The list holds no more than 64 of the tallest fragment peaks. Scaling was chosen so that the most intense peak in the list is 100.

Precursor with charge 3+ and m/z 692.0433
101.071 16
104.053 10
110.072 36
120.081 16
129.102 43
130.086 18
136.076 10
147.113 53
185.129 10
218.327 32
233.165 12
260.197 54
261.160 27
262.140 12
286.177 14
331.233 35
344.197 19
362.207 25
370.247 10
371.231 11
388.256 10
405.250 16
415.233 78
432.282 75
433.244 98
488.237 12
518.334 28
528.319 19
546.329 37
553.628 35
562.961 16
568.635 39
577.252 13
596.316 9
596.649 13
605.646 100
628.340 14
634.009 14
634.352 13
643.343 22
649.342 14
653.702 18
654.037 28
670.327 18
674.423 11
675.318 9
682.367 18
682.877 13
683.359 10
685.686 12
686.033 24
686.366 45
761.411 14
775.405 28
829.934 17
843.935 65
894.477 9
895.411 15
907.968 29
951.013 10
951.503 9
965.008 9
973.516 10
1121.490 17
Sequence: DMIARPRQPVAQWHQLK
Reliability: very likely, 90%
Elemental formula: C92H148N30O23S
Theoretical neutral mass: 2073.1054 Da
Matched intensity: 33%
Protein: Synaptotagmin-7 (Syt7, Q9R0N7)
Location: 386-402
Species: Mus musculus
Fragment annotation: 101.07 is imm(Q), 104.05 is imm(M), 110.07 is imm(H), 129.10 is y1-H2O+, 130.09 is y1-NH3+, 147.11 is y1+, 260.20 is y2+, 370.25 is y3-H2O+, 371.23 is y3-NH3+, 388.26 is y3+, 653.70 is y16+++, 654.04 is y16+++ isotope, 682.37 is b12++, 686.03 is precursor-H2O+++, 686.37 is precursor-NH3+++, 775.41 is b13++, 843.94 is b14++, 907.97 is b15++

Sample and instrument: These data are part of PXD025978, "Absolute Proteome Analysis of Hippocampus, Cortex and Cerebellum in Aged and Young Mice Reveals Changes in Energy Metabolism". The sample derives from Mus musculus. Label-free total protein approach proteomics comparing young (1 month) and aged (22 month) mouse brains. Hippocampus, frontal cortex and cerebellum from five animals per age group were analysed to assess age-related changes in energy metabolism and neurotransmission proteins. The sample: strain: C57BL/10J; extract: SDS lysate, MED FASP LysC and trypsin digest. Proteolysis was carried out with trypsin. Note that the data were acquired on Q Exactive HF with HCD fragmentation.